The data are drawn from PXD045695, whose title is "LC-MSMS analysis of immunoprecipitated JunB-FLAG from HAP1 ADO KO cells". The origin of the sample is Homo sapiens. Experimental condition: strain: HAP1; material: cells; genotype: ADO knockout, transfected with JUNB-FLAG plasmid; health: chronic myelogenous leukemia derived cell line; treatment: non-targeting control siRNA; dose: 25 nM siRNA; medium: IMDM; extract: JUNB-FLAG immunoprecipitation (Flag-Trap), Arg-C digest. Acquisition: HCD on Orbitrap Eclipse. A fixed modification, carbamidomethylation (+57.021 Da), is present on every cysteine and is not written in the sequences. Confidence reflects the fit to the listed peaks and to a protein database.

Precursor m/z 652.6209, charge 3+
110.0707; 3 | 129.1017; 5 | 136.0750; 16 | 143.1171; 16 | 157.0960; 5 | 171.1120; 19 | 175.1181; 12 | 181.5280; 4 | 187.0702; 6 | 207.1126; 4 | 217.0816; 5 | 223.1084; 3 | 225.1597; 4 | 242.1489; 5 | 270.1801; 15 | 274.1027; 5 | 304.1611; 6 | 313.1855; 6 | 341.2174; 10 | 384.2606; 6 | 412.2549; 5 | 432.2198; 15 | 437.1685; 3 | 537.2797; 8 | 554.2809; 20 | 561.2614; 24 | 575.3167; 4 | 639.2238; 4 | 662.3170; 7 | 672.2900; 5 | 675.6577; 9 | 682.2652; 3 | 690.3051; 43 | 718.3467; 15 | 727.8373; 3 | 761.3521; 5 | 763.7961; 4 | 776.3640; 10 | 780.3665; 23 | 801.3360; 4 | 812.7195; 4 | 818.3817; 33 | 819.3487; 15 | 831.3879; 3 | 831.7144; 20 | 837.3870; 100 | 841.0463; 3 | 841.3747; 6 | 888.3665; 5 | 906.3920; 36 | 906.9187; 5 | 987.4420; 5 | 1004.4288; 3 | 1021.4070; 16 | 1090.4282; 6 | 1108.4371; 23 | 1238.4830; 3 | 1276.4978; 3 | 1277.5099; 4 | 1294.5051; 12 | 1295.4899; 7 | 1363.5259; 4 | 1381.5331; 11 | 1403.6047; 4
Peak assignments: 175.1181 y1, 304.1611 y2, 432.2198 y3, 561.2614 y4, 690.3051 y5, 819.3487 y6, 1021.4070 y8, 1108.4371 y9, 1294.5051 y11, 1381.5331 y12, 171.1120 b2, 270.1801 b3, 341.2174 b4, 412.2549 b5, 575.3167 b6, 672.2900 y5-H2O, 801.3360 y6-H2O, 888.3665 y7-H2O, 1090.4282 y9-H2O, 1276.4978 y11-H2O, 1363.5259 y12-H2O, 682.2652 y12-H2O 2+, 763.7961 y13-H2O 2+, 143.1171 a2, 384.2606 a5, 187.0702 GE internal, 217.0816 ES internal, 242.1489 VAA internal, 274.1027 SGE internal, 437.1685 YSGE internal, 136.0750 imm(Y), 1277.5099 y11-H2O M+1
First choice: GLVAAYSGESDSEEEQER, probability 0.99
Mods: none | Chemical formula: C79H122N22O36 | Calculated monoisotopic mass: 1954.8392 Da | Precursor error: +0.8 ppm | Intensity explained: 47% | Bonds covered: 14 of 17 | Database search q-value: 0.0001 | Observed mass: 1954.841 Da